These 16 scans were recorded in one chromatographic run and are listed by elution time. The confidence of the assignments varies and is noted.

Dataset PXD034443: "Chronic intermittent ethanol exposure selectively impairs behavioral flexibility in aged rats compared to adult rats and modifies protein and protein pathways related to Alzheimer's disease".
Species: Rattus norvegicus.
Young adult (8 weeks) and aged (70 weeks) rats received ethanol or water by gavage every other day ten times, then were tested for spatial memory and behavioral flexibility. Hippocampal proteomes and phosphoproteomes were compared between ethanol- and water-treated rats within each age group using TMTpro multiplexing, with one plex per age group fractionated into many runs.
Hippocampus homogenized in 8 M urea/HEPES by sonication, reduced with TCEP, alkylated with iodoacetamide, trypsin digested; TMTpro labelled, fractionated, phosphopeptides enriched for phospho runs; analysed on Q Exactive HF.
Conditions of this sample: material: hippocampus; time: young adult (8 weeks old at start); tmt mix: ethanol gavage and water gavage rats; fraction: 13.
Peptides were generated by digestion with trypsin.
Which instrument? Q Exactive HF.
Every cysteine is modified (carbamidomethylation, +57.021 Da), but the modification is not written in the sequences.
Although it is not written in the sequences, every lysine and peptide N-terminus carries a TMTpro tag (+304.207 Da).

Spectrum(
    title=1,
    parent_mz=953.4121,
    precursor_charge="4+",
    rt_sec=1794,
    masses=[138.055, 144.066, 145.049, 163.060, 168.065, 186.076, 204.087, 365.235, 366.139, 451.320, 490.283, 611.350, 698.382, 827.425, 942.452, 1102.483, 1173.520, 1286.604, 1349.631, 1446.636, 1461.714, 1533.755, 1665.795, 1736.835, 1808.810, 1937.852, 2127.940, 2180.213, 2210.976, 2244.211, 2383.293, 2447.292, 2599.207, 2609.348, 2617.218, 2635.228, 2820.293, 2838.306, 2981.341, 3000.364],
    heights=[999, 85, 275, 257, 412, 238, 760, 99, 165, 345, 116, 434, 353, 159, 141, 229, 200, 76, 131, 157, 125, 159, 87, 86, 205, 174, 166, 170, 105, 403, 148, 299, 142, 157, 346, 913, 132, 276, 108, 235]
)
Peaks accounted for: 451.320: y1 +K, 611.350: y2 +C, 698.382: y3 +S, 827.425: y4 +E, 942.452: y5 +D, 1102.483: y6 +C, 1173.520: y7 +A, 1286.604: y8 +L, 1446.636: y9 +C, 138.055: oxonium HexNAc fragment, 144.066: oxonium HexNAc fragment, 168.065: oxonium HexNAc-2H2O, 186.076: oxonium HexNAc-H2O, 204.087: oxonium HexNAc, 366.139: oxonium HexHexNAc, 2635.228: Y1, 2838.306: Y2, 3000.364: Y3
First choice: N[+1378.4757]ETHSICLACDESCK - strong, 90%
Protein: Protein disulfide isomerase Creld2 (Creld2, Q4G063)
Residues: 187-201

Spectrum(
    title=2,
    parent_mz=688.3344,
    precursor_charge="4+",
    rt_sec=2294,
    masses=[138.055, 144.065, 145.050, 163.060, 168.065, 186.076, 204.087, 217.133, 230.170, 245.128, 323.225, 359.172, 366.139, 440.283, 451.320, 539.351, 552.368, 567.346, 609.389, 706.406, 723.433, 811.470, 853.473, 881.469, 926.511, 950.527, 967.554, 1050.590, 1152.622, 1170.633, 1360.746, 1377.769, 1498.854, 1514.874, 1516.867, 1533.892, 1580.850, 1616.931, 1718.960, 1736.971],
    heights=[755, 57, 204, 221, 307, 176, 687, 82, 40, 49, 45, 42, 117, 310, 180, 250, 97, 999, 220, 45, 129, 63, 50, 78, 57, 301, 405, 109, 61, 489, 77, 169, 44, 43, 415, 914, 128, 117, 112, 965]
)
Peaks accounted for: 451.320: y1 +K, 552.368: y2 +T, 609.389: y3 +G, 723.433: y4 +N, 967.554: y6 +PF, 567.346: b2 +YV, 811.470: b4 +PF, 706.406: y4-NH3, 853.473: y5-NH3, 950.527: y6-NH3, 440.283: a1, 539.351: a2, 138.055: oxonium HexNAc fragment, 144.065: oxonium HexNAc fragment, 168.065: oxonium HexNAc-2H2O, 186.076: oxonium HexNAc-H2O, 204.087: oxonium HexNAc, 366.139: oxonium HexHexNAc, 1533.892: Y0, 1736.971: Y1, 217.133: int. PF-CO, 245.128: int. PF, 359.172: int. PFN
First choice: YVPFN[+1216.4229]GTK - strong, 90%
Protein: Neurofascin (Nfasc, P97685)
Residues: 862-869

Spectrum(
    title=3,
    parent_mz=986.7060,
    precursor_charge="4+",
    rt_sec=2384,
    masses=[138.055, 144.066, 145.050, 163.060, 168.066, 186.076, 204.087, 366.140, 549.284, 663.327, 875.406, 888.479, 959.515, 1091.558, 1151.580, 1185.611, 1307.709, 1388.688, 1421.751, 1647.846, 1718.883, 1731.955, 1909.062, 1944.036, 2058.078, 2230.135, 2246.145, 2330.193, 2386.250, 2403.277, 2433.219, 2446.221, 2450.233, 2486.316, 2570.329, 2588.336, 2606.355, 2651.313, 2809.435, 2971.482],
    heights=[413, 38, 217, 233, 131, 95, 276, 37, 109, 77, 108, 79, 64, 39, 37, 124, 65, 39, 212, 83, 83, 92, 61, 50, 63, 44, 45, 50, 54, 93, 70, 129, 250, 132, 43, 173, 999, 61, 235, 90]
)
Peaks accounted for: 549.284: b2 +ED, 663.327: b3 +N, 875.406: b5 +PD, 1307.709: b6 +K, 1421.751: b7 +N, 1647.846: b9 +PE, 1718.883: b10 +A, 138.055: oxonium HexNAc fragment, 144.066: oxonium HexNAc fragment, 168.066: oxonium HexNAc-2H2O, 186.076: oxonium HexNAc-H2O, 204.087: oxonium HexNAc, 366.140: oxonium HexHexNAc, 2403.277: Y0, 2606.355: Y1, 2809.435: Y2, 2971.482: Y3
First choice: EDNPDKNPEAPLN[+1540.5285]VSR - strong, 90%
Protein: Semaphorin-7A (Sema7a, A6J4Y5)
Residues: 244-259

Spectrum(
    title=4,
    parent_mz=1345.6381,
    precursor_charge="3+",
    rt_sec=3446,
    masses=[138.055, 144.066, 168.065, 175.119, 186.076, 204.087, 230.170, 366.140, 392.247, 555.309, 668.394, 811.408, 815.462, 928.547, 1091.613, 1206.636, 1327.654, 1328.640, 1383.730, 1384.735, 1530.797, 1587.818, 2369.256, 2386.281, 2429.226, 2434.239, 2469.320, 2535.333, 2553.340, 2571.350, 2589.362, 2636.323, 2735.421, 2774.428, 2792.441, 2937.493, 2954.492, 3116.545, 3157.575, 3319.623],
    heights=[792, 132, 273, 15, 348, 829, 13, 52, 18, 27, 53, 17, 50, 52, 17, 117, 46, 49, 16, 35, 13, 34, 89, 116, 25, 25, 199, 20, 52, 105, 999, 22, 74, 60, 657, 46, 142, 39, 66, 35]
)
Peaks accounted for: -
First choice: no reliable match

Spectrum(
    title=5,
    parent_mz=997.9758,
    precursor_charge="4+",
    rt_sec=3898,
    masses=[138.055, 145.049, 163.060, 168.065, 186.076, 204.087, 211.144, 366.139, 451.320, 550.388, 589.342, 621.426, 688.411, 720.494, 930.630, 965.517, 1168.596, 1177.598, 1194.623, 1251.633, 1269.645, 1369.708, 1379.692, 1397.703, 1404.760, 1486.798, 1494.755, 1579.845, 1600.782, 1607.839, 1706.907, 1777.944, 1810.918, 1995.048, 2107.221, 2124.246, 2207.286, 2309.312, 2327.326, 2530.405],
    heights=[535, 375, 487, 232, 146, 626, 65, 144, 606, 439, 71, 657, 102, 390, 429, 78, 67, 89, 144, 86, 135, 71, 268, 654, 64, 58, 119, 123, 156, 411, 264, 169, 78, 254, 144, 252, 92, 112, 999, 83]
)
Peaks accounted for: 451.320: y1 +K, 550.388: y2 +V, 621.426: y3 +A, 720.494: y4 +V, 930.630: y6 +PL, 589.342: b2 +FH, 688.411: b3 +V, 965.517: b5 +NY, 1194.623: b7 +TQ, 1404.760: b9 +PL, 1177.598: b7-NH3, 1486.798: b10-NH3, 138.055: oxonium HexNAc fragment, 168.065: oxonium HexNAc-2H2O, 186.076: oxonium HexNAc-H2O, 204.087: oxonium HexNAc, 366.139: oxonium HexHexNAc, 2124.246: Y0, 2327.326: Y1, 2530.405: Y2, 211.144: int. PL
First choice: FHVN[+1864.6342]YTQPLVAVK - strong, 90%
Protein: Sodium/potassium-transporting ATPase subunit beta-2 (Atp1b2, P13638)
Residues: 235-247

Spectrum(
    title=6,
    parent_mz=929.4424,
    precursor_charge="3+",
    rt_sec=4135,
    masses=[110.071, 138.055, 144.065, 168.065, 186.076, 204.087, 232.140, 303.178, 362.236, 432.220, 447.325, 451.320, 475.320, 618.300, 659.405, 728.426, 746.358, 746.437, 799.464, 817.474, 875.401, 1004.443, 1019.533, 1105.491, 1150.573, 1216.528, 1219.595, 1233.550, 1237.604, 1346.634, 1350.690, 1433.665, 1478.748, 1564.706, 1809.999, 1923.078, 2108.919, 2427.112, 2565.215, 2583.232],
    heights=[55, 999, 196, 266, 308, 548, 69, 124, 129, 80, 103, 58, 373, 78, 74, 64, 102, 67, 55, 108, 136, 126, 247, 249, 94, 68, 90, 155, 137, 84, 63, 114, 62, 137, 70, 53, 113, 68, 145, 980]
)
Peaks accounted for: 232.140: y2 +GR, 303.178: y3 +A, 432.220: y4 +E, 618.300: y5 +W, 746.358: y6 +Q, 875.401: y7 +E, 1004.443: y8 +E, 1105.491: y9 +T, 1233.550: y10 +Q, 1346.634: y11 +L, 1433.665: y12 +S, 1564.706: y13 +M, 2108.919: y19, 362.236: b1 +G, 475.320: b2 +L, 659.405: b4 +PS, 746.437: b5 +S, 817.474: b6 +A, 1019.533: b8 +SD, 1150.573: b9 +M, 1237.604: b10 +S, 1350.690: b11 +L, 1478.748: b12 +Q, 1216.528: y10-NH3, 728.426: b5-H2O, 799.464: b6-H2O, 1219.595: b10-H2O, 447.325: a2, 138.055: oxonium HexNAc fragment, 144.065: oxonium HexNAc fragment, 168.065: oxonium HexNAc-2H2O, 186.076: oxonium HexNAc-H2O, 204.087: oxonium HexNAc, 2583.232: Y0
First choice: GLPSSASDMSLQTEEQWEAGR, carrying O-linked sugar of composition HexNAc1 (+203.079 Da) at an undetermined site - strong, 90%

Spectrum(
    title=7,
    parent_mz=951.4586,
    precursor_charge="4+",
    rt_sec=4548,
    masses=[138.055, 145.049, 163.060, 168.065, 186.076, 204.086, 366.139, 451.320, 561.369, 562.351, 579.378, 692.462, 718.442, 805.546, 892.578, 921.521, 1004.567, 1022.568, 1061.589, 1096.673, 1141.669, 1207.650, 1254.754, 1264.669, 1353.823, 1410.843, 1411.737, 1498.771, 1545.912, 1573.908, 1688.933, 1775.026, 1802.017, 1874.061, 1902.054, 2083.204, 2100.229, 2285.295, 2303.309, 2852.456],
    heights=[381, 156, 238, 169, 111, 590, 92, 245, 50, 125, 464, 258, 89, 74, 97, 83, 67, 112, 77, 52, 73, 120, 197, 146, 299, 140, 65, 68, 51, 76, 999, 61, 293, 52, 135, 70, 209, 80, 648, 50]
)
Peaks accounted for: 451.320: y1 +K, 579.378: y2 +Q, 692.462: y3 +I, 805.546: y4 +L, 892.578: y5 +S, 1096.673: y7 +GF, 718.442: b4, 1004.567: b7 +TGQ, 1061.589: b8 +G, 561.369: y2-H2O, 562.351: y2-NH3, 138.055: oxonium HexNAc fragment, 168.065: oxonium HexNAc-2H2O, 186.076: oxonium HexNAc-H2O, 204.086: oxonium HexNAc, 366.139: oxonium HexHexNAc, 2100.229: Y0, 2303.309: Y1
First choice: SIN[+1702.5813]VTGQGFSLIQK - strong, 90%
Protein: Plexin-B2 (Plxnb2, A6K7K6)
Residues: 1003-1016

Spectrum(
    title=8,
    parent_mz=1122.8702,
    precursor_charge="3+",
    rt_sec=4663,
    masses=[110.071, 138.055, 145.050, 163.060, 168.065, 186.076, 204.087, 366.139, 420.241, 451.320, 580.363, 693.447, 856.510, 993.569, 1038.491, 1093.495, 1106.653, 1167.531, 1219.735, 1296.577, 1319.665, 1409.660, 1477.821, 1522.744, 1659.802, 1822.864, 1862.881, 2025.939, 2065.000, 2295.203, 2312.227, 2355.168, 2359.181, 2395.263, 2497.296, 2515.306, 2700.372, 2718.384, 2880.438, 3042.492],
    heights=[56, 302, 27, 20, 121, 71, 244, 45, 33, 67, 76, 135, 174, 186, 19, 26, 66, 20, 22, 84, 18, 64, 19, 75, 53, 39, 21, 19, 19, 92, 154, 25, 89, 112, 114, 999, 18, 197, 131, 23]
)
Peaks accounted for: 451.320: y1 +K, 580.363: y2 +E, 693.447: y3 +L, 856.510: y4 +Y, 993.569: y5 +H, 1106.653: y6 +L, 1219.735: y7 +I, 1477.821: y9 +EE, 420.241: b1 +D, 1093.495: b7, 1319.665: b9 +IL, 138.055: oxonium HexNAc fragment, 168.065: oxonium HexNAc-2H2O, 186.076: oxonium HexNAc-H2O, 204.087: oxonium HexNAc, 366.139: oxonium HexHexNAc, 2312.227: Y0, 2515.306: Y1, 2718.384: Y2, 2880.438: Y3, 3042.492: Y4, 110.071: imm. H
First choice: DN[+1054.3700]ATEEEILHYLEK - strong, 90%
Protein: Prosaposin (Psap, P10960)
Residues: 79-92

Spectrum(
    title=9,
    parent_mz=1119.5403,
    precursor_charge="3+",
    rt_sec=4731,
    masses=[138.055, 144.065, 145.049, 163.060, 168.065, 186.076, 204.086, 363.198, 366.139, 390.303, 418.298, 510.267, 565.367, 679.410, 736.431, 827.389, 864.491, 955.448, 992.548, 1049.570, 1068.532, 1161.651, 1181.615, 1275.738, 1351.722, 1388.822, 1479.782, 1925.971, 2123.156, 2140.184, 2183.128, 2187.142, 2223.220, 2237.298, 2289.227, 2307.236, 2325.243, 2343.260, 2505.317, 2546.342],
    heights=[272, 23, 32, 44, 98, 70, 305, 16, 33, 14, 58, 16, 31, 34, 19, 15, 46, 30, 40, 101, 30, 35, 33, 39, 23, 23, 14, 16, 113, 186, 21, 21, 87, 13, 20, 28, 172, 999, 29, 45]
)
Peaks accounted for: 363.198: y3 +STR, 510.267: y4 +F, 418.298: b1 +L, 565.367: b2 +F, 679.410: b3 +N, 736.431: b4 +G, 864.491: b5 +Q, 992.548: b6 +Q, 1049.570: b7 +G, 1275.738: b9 +II, 1388.822: b10 +I, 390.303: a1, 138.055: oxonium HexNAc fragment, 144.065: oxonium HexNAc fragment, 168.065: oxonium HexNAc-2H2O, 186.076: oxonium HexNAc-H2O, 204.086: oxonium HexNAc, 366.139: oxonium HexHexNAc, 2140.184: Y0, 2343.260: Y1, 2546.342: Y2
First choice: LFNGQQGIIIQN[+1216.4229]FSTR - strong, 90%
Protein: Neuronal growth regulator 1 (Negr1, Q9Z0J8)
Residues: 258-273

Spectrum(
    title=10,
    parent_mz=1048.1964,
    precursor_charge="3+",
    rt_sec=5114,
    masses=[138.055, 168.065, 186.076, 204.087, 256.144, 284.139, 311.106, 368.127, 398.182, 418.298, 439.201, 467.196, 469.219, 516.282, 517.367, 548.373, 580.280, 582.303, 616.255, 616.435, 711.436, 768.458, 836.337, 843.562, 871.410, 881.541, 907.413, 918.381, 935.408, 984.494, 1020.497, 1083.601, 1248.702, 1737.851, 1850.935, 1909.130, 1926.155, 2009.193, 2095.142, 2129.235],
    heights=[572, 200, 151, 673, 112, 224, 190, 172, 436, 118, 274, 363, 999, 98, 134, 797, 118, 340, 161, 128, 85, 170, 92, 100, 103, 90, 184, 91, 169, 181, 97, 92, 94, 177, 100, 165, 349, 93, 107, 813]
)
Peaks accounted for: 548.373: y2 +PK, 711.436: y3 +Y, 768.458: y4 +G, 881.541: y5 +L, 1083.601: y7 +SD, 418.298: b1 +L, 517.367: b2 +V, 616.435: b3 +V, 843.562: b5 +NI, 138.055: oxonium HexNAc fragment, 168.065: oxonium HexNAc-2H2O, 186.076: oxonium HexNAc-H2O, 204.087: oxonium HexNAc, 1926.155: Y0, 2129.235: Y1
First choice: LVVN[+1216.4229]ISDLGYPK - strong, 90%
Protein: Protocadherin 9 (Pcdh9, A0A8I5ZK96)
Residues: 751-762

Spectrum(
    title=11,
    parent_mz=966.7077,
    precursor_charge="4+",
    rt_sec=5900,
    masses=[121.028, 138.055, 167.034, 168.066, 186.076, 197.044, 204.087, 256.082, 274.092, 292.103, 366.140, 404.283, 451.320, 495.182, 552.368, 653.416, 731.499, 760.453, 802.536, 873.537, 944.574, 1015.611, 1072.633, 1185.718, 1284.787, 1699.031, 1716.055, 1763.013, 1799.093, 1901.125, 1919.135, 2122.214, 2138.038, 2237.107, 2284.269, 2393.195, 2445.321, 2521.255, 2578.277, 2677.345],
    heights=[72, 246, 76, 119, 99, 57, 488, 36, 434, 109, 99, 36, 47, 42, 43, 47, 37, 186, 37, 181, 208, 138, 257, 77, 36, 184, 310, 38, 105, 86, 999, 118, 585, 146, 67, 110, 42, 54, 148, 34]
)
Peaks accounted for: 451.320: y1 +K, 552.368: y2 +T, 653.416: y3 +T, 404.283: b1 +V, 731.499: b4 +LTL, 802.536: b5 +A, 138.055: oxonium HexNAc fragment, 168.066: oxonium HexNAc-2H2O, 186.076: oxonium HexNAc-H2O, 204.087: oxonium HexNAc, 274.092: oxonium NeuAc-H2O, 292.103: oxonium NeuAc, 366.140: oxonium HexHexNAc, 1716.055: Y0, 1919.135: Y1, 2122.214: Y2, 2284.269: Y3
First choice: VLTLAN[+2147.7510]FTTK - strong, 90%
Protein: Thy-1 membrane glycoprotein (Thy1, P01830)
Residues: 88-97

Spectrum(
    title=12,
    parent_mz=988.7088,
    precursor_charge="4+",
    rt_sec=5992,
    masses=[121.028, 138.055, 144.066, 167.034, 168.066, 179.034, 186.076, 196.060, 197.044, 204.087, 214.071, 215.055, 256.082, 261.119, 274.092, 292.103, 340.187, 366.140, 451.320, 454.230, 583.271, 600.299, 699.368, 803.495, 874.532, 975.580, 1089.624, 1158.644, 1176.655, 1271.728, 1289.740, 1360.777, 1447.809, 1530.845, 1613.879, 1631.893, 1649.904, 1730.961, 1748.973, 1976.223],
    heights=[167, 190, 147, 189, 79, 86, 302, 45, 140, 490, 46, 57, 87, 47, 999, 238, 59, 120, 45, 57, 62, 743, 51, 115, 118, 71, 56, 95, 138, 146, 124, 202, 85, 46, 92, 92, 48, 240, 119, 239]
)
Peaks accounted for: -
First choice: unidentified

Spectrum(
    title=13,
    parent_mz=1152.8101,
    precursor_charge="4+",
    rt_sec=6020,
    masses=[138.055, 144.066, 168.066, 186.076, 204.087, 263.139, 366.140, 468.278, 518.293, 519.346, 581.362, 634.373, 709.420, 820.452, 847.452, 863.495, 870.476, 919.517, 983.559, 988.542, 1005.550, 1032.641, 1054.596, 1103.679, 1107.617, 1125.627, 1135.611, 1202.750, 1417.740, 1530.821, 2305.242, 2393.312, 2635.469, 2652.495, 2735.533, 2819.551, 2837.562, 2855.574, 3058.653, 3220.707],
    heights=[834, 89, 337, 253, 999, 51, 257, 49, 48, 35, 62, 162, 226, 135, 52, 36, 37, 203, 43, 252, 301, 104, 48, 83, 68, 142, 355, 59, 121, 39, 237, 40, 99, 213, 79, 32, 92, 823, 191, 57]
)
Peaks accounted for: 518.293: y4, 847.452: y7 +TLD, 468.278: b1 +Y, 581.362: b2 +L, 709.420: b3 +Q, 1032.641: b6 +PLL, 1103.679: b7 +A, 1202.750: b8 +V, 138.055: oxonium HexNAc fragment, 144.066: oxonium HexNAc fragment, 168.066: oxonium HexNAc-2H2O, 186.076: oxonium HexNAc-H2O, 204.087: oxonium HexNAc, 366.140: oxonium HexHexNAc, 2652.495: Y0, 2855.574: Y1, 3058.653: Y2, 3220.707: Y3
First choice: YLQPLLAVQFTNLTLDTEIR carrying about 1956 Da of N-glycan of unsettled composition - strong, 90%

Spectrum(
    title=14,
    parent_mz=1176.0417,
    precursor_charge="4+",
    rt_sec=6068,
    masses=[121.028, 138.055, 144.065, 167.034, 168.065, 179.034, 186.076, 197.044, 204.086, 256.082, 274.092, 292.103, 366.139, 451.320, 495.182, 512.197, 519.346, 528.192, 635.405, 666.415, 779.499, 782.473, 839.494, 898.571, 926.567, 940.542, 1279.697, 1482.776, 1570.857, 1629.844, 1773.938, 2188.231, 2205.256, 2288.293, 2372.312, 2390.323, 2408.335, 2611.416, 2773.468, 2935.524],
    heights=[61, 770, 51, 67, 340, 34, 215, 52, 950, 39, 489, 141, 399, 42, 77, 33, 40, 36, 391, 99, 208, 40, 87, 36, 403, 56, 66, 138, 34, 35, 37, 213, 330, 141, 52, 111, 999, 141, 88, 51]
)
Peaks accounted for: 451.320: y1 +K, 635.405: y3 +PS, 782.473: y4 +F, 839.494: y5 +G, 940.542: y6 +T, 1279.697: y9 +PNQ, 519.346: b2 +TL, 666.415: b3 +F, 779.499: b4 +L, 926.567: b5 +F, 1570.857: b11, 898.571: a5, 138.055: oxonium HexNAc fragment, 144.065: oxonium HexNAc fragment, 168.065: oxonium HexNAc-2H2O, 186.076: oxonium HexNAc-H2O, 204.086: oxonium HexNAc, 274.092: oxonium NeuAc-H2O, 292.103: oxonium NeuAc, 366.139: oxonium HexHexNAc, 528.192: oxonium Hex2HexNAc, 2205.256: Y0, 2408.335: Y1, 2611.416: Y2, 2773.468: Y3, 2935.524: Y4
First choice: TLFLFPNQTGFPSK plus an N-glycan near 2496 Da; its composition is open - strong, 90%

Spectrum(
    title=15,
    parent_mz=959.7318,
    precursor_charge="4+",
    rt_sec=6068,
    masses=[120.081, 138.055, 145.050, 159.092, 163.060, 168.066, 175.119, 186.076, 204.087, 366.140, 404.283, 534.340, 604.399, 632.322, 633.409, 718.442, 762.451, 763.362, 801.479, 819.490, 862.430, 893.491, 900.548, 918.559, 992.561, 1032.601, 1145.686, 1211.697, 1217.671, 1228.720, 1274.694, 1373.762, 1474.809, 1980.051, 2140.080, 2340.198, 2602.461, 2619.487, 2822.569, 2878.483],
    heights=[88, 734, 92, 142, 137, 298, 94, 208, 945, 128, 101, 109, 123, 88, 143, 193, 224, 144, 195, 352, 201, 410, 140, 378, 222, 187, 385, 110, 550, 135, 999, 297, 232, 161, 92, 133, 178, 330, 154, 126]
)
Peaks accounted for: 175.119: y1 +R, 534.340: y4 +IVF, 633.409: y5 +V, 762.451: y6 +E, 893.491: y7 +M, 992.561: y8 +V, 1217.671: y10 +PQ, 1274.694: y11 +G, 1373.762: y12 +V, 1474.809: y13 +T, 404.283: b1 +V, 604.399: b3 +SI, 718.442: b4 +N, 819.490: b5 +T, 918.559: b6 +V, 1032.601: b7 +N, 1145.686: b8 +L, 801.479: b5-H2O, 900.548: b6-H2O, 1228.720: b9-H2O, 138.055: oxonium HexNAc fragment, 168.066: oxonium HexNAc-2H2O, 186.076: oxonium HexNAc-H2O, 204.087: oxonium HexNAc, 366.140: oxonium HexHexNAc, 2619.487: Y0, 2822.569: Y1, 120.081: imm. F
First choice: VSINTVN[+1216.4229]LTVGPQVMEVIVFR - strong, 90%
Protein: Transmembrane glycoprotein NMB (Gpnmb, Q6P7C7)
Residues: 194-214

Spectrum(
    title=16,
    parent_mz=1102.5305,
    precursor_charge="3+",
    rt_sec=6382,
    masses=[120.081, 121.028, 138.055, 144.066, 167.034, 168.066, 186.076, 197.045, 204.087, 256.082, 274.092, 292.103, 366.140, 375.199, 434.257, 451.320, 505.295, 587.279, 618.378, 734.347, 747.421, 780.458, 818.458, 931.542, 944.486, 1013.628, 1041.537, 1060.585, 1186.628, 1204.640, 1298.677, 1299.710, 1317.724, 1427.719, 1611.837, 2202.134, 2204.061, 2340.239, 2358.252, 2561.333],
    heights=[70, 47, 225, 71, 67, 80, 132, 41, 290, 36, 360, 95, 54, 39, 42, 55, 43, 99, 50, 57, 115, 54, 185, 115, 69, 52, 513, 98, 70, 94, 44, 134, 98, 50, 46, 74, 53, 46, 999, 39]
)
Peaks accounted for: 375.199: y3 +EAR, 587.279: y5 +PD, 734.347: y6 +F, 944.486: y8 +PL, 1041.537: y9 +P, 1298.677: y12 +GSL, 1427.719: y13 +E, 1611.837: y15 +AL, 434.257: b1 +E, 505.295: b2 +A, 618.378: b3 +L, 747.421: b4 +E, 818.458: b5 +A, 931.542: b6 +L, 1060.585: b7 +E, 1204.640: b9 +GS, 1317.724: b10 +L, 1186.628: b9-H2O, 1299.710: b10-H2O, 138.055: oxonium HexNAc fragment, 144.066: oxonium HexNAc fragment, 168.066: oxonium HexNAc-2H2O, 186.076: oxonium HexNAc-H2O, 204.087: oxonium HexNAc, 274.092: oxonium NeuAc-H2O, 292.103: oxonium NeuAc, 366.140: oxonium HexHexNAc, 2358.252: Y0, 2561.333: Y1, 120.081: imm. F
First choice: EALEALEGS[+947.3230]LPPLFPDEAR - strong, 90%
Protein: Seizure 6-like protein (Sez6l, D4AD89)
Residues: 73-91